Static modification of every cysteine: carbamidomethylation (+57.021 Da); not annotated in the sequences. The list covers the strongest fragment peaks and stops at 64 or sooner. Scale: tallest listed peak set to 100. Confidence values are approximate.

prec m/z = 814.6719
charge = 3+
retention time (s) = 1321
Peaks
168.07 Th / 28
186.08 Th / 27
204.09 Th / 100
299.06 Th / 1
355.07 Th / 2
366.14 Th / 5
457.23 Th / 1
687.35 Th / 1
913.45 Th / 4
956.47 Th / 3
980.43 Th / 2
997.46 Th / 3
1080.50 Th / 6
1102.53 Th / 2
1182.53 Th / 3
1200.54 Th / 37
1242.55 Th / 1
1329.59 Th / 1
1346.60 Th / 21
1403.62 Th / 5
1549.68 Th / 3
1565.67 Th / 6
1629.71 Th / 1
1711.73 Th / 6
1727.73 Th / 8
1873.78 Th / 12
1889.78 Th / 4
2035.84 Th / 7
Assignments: none made
Plausible peptides: no peptide assigned

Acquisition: Digest: trypsin. Instrument: Q Exactive HF (fragmentation by CID).